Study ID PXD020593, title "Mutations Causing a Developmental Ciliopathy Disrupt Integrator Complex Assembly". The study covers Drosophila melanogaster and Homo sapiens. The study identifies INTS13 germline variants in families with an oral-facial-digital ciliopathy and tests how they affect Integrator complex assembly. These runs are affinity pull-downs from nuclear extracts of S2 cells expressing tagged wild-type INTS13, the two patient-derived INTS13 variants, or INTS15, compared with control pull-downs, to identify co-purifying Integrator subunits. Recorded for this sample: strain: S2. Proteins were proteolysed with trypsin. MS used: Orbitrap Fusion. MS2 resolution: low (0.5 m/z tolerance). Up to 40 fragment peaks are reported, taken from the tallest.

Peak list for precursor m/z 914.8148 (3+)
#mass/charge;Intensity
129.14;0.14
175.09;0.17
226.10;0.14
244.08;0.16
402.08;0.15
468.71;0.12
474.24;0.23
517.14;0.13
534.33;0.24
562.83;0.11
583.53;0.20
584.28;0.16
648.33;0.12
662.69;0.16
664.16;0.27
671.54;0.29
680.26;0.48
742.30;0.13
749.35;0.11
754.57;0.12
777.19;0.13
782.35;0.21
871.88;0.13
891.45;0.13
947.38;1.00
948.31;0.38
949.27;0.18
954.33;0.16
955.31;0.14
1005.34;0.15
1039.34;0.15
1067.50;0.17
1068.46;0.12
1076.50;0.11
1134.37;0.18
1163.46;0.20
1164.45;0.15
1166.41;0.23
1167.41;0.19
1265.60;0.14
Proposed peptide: SRPGQLESVLVVGEGASEPTTSATTLR
Certainty: 0.90
Modified residues: none | Chemical formula: C115H196N34O43 | Mass error: +1.1 ppm | Bonds covered: 11 of 26 | From protein: choline-phosphate cytidylyltransferase (Pcyt1, Q7K4C7) | Location: 72-98 | Taxon: Drosophila melanogaster
Assigned peaks: 947.38 [y9+] | 948.31 [y9+ 13C] | 534.33 [b10++] | 474.24 [y9++] | 1166.41 [b11+] | 1163.46 [y11+] | 1167.41 [b11+ 13C] | 175.09 [y1+] | 1067.50 [b10+] | 244.08 [b2+] | 954.33 [b9+] | 1164.45 [y11+ 13C] | 226.10 [b2-H2O+] | 1265.60 [b12+] | 648.33 [y6+] | 1068.46 [b10+ 13C] | 1076.50 [y10+] | 749.35 [y7+]